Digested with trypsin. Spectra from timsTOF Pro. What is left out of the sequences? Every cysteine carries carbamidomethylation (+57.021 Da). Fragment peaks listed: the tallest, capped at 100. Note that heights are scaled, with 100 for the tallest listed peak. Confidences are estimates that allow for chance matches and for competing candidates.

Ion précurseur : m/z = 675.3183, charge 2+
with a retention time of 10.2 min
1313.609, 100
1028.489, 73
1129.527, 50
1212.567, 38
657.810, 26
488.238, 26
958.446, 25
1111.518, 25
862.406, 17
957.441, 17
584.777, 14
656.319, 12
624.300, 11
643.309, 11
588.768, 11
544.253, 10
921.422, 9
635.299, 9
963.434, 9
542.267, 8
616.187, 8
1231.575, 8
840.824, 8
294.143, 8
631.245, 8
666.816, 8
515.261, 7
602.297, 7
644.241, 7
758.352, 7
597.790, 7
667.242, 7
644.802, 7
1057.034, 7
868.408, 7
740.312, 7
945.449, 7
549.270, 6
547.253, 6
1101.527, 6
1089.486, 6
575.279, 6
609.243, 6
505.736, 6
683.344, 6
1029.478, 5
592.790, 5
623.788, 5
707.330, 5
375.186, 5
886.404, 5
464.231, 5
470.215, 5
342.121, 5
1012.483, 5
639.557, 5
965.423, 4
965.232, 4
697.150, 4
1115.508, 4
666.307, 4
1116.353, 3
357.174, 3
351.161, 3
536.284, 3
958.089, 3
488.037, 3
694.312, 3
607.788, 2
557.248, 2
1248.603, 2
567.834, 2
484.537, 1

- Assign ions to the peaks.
  * 375.186 = y4-H2O
* 464.231 = y5
* 470.215 = b4-H2O
* 488.238 = b4
* 505.736 = b10-H2O++
* 656.319 = b6
* 666.307 = precursor-H2O++
* 666.816 = precursor-NH3++
* 694.312 = y7
* 862.406 = y9
* 868.408 = b8-H2O
* 886.404 = b8
* 945.449 = y10-H2O
* 957.441 = b9
* 1028.489 = b10
* 1101.527 = a11
* 1111.518 = b11-H2O
* 1129.527 = b11
* 1212.567 = b12-H2O

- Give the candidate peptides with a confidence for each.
  - KEETPATEAATTT, probability 99%

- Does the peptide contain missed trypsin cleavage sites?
  1 left uncut: after K1.

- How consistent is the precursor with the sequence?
  The calculated m/z equals 675.3252; accordingly, the error equals -10.2 ppm.